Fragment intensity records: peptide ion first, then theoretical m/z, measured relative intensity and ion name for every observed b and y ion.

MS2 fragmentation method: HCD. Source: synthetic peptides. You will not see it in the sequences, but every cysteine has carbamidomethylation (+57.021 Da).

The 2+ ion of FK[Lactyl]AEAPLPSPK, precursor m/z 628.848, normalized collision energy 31
147.113	344	y1
244.166	293	y2
348.192	545	b2
415.226	12	b7^2
419.229	164	b3
419.737	9	y8^2
428.250	621	y4
455.256	21	y9^2
463.753	10	b8^2
507.269	5	b9^2
541.334	39	y5
548.271	130	b4
555.314	163	y10^2
638.387	373	y6
709.424	238	y7
716.361	5	b6
829.445	4	b7
838.467	323	y8
909.504	999	y9
926.498	28	b8
1109.620	50	y10

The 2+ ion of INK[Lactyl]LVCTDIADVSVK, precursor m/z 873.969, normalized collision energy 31
147.113	123	y1
228.134	100	b2
246.181	43	y2
333.213	141	y3
428.250	999	b3
432.282	118	y4
508.758	4	b8^2
541.334	135	b4
547.309	67	y5
603.805	10	y11^2
618.346	95	y6
640.403	44	b5
658.332	5	b11^2
707.866	6	b12^2
731.430	72	y7
846.457	93	y8
947.504	116	y9

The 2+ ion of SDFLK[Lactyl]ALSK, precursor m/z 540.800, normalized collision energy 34
147.113	367	y1
203.066	315	b2
234.145	354	y2
347.229	235	y3
350.135	240	b3
366.237	73	y6^2
418.266	334	y4
618.382	999	y5
731.466	607	y6
878.535	374	y7

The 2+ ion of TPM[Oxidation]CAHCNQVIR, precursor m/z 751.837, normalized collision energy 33
175.119	999	y1
288.203	654	y2
387.271	386	y3
629.373	604	y5

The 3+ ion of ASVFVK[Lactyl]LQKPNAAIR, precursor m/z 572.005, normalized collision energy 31
175.119	999	y1
258.145	263	b3
288.203	97	y2
321.190	17	y6^2
504.282	96	b5
505.809	123	y9^2
544.320	95	y5
605.867	397	y10^2
641.373	382	y6
655.401	319	y11^2
678.388	6	b12^2
728.935	215	y12^2
769.468	147	y7
770.448	122	b14^2
778.470	46	y13^2
821.986	53	y14^2
897.526	143	y8
945.540	45	b8
1010.611	70	y9

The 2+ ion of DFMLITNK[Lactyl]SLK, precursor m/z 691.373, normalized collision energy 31
147.113	245	y1
260.197	87	y2
263.103	999	b2
347.229	144	y3
394.143	710	b3
438.263	40	y7^2
507.227	148	b4
547.345	99	y4
618.321	31	b10^2
620.311	16	b5
633.860	25	y10^2
661.388	136	y5
762.436	937	y6
835.402	11	b7
875.520	668	y7
988.604	385	y8
1035.518	7	b8
1119.644	99	y9

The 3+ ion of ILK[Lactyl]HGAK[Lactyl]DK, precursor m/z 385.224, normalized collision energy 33
147.113	170	y1
262.140	293	y2
364.190	622	y6^2
462.256	314	y3
464.248	397	y7^2
520.790	60	y8^2
533.293	232	y4
590.314	999	y5
727.373	832	y6
927.489	71	y7

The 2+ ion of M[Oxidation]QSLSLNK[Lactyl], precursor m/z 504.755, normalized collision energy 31
219.134	999	y1
276.101	665	b2
333.177	454	y2
363.133	210	b3
367.208	14	y6^2
446.261	57	y3
476.217	340	b4
533.293	56	y4
563.249	203	b5
646.377	76	y5
676.333	95	b6
790.376	125	b7

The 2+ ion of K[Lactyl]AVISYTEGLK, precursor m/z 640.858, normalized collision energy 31
147.113	147	y1
260.197	25	y2
272.160	603	b2
317.218	167	y3
371.229	999	b3
418.232	17	b7^2
446.261	67	y4
484.313	17	b4
547.309	110	y5
571.345	17	b5
710.372	83	y6
797.404	545	y7
910.488	495	y8
1009.556	590	y9
1080.594	190	y10
1134.604	14	b10

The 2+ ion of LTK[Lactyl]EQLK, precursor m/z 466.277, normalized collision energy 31
147.113	166	y1
215.139	221	b2
259.153	11	y4^2
260.197	23	y2
359.211	75	y5^2
409.735	168	y6^2
415.255	121	b3
517.298	360	y4
544.298	77	b4
672.356	17	b5
717.414	903	y5
785.440	6	b6
818.462	999	y6

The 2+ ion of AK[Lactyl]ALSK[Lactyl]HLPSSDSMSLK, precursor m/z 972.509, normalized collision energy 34
147.113	154	y1
260.197	128	y2
272.160	406	b2
343.198	540	b3
347.229	183	y3
456.282	117	b4
478.269	76	y4
543.314	60	b5
565.301	151	y5
836.932	66	y15^2
854.392	57	y8
880.489	254	b7
951.445	999	y9
993.573	344	b8
1064.529	297	y10
1201.588	248	y11
1401.704	82	y12
1488.736	127	y13

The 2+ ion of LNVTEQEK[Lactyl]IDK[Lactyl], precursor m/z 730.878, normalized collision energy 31
228.134	999	b2
327.203	101	b3
334.161	156	y2
428.250	46	b4
447.245	118	y3
557.293	83	b5
621.814	32	b10^2
647.361	120	y4
674.336	10	y10^2
685.352	45	b6
776.404	81	y5
814.394	33	b7
904.462	141	y6
1033.505	183	y7
1127.594	15	b9
1134.552	497	y8
1233.621	124	y9